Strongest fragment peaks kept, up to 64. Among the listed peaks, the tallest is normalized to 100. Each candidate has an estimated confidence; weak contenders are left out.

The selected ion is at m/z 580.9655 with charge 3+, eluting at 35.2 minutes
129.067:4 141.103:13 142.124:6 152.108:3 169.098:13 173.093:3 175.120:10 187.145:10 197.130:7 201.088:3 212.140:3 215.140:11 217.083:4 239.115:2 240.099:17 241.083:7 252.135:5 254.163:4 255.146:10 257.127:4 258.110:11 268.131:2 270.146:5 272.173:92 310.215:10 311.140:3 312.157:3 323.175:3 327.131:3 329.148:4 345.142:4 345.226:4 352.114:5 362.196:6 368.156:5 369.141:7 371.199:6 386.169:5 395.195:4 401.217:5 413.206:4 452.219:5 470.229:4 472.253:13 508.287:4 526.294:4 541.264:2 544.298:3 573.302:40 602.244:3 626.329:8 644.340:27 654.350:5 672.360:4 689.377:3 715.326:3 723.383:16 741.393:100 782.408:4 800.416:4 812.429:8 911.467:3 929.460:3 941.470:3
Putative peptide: LTLSEQQEAPATAEPR [99%]
Modifications: none | Molecular formula: C73H121N21O28 | Theoretical neutral mass: 1739.8690 Da | Precursor error: +3.3 ppm | Matched intensity: 86% | Bond coverage: 12 of 15 | Source protein: Rho GTPase-activating protein SYDE1 (SYDE1, Q6ZW31)
Annotated peaks:
175.120  y(1)
272.173  y(2)
401.217  y(3)
472.253  y(4)
573.302  y(5)
644.340  y(6)
741.393  y(7)
371.199  y(7)²⁺
812.429  y(8)
941.470  y(9)
215.140  b(2)
544.298  b(5)
672.360  b(6)
800.416  b(7)
929.460  b(8)
254.163  y(2)-H2O
255.146  y(2)-NH3
626.329  y(6)-H2O
723.383  y(7)-H2O
362.196  y(7)-H2O²⁺
197.130  b(2)-H2O
310.215  b(3)-H2O
526.294  b(5)-H2O
654.350  b(6)-H2O
782.408  b(7)-H2O
187.145  a(2)
141.103  int(AP-CO)
169.098  int(AP)
173.093  int(AT)
201.088  int(EA)
217.083  int(SE)
240.099  int(EQ-H2O)
252.135  int(PAT-H2O)
257.127  int(QQ)
258.110  int(EQ)
270.146  int(PAT)
327.131  int(SEQ-H2O)
329.148  int(QEA)
345.142  int(SEQ)
368.156  int(EQQ-H2O)
386.169  int(EQQ)
470.229  int(PATAE)

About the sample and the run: Origin (species): Homo sapiens. Protease for the digest: trypsin. Tandem mass spectra were obtained by HCD.